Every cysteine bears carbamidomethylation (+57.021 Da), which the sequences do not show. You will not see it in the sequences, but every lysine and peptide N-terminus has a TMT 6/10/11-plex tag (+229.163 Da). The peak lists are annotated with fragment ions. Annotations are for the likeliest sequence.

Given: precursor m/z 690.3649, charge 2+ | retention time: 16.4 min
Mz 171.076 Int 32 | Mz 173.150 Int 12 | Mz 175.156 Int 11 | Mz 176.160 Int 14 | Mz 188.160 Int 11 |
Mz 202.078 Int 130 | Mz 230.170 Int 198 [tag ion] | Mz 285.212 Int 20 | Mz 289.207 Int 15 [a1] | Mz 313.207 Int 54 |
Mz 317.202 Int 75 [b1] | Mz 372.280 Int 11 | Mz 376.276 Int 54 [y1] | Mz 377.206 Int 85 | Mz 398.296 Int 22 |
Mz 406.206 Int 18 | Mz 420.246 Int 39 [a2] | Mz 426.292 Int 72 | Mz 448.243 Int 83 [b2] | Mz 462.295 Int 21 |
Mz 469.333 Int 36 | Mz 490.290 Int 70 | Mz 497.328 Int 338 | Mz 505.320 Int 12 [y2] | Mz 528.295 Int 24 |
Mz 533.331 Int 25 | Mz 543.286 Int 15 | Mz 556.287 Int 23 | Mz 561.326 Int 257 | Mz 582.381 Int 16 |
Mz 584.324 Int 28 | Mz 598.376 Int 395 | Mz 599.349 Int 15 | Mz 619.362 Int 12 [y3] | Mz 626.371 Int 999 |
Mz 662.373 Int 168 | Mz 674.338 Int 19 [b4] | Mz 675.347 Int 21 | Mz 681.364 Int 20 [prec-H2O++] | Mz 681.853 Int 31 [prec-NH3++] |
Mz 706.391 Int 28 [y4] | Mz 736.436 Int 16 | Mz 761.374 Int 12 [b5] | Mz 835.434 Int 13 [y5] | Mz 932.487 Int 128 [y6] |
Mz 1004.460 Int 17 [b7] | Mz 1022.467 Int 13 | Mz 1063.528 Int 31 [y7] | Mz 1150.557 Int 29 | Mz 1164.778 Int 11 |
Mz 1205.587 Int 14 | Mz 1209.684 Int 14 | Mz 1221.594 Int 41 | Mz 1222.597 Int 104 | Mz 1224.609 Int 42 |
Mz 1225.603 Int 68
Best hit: SMPESNEK (confidence 0.90)
Modifications: only the fixed ones
Elemental formula: C52[13C]8H100N12[15N]2O20S
Mass error: -1.1 ppm
Share of listed intensity explained: 19%
Termini: one end was not made by the enzyme
Stretches of unproven order: none

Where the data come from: Material from Chryseobacterium sp. P567 was analysed. Sample details: strain: WX1; material: cells; time: 24 h; medium: doxycycline degradation medium. Enzymatic digestion was performed using trypsin. The fragmentation method was HCD, and the measurements were made on Orbitrap Exploris 480.